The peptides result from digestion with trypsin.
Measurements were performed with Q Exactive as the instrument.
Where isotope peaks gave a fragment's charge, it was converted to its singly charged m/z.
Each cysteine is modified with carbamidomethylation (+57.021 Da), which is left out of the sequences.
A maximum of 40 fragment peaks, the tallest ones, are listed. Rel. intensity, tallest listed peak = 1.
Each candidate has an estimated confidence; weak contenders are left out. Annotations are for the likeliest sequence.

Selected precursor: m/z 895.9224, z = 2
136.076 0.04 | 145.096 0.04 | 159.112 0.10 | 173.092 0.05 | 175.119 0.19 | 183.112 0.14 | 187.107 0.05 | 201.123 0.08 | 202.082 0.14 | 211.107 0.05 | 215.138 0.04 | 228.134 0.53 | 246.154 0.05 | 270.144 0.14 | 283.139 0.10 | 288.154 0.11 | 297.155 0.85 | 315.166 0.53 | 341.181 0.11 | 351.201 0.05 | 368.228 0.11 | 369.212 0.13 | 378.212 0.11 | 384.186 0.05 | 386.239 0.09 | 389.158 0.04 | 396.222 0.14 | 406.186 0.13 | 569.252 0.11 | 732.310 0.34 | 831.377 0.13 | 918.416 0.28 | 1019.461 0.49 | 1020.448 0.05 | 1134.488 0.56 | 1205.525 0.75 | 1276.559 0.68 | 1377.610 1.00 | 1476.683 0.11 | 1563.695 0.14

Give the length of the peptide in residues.
15 residues.

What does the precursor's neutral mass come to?
Taking the proton mass 1.00728 off the m/z and then multiplying by 2 gives 1789.830 Da.

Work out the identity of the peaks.
| m/z | ion |
|---|---|
| 175.119 | y1 |
| 246.154 | y2 |
| 406.186 | y3 |
| 569.252 | y4 |
| 732.310 | y5 |
| 831.377 | y6 |
| 1476.683 | y12 |
| 202.082 | b2 |
| 315.166 | b3 |
| 389.158 | y3-NH3 |
| 297.155 | b3-H2O |
| 136.076 | Y immonium |

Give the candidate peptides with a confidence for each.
{"NSLKTEDTAVYYCAR": "very high"}

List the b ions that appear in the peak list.
b2 and b3.

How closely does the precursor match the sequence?
The calculated m/z comes out at 895.9225, for an error of -0.1 ppm.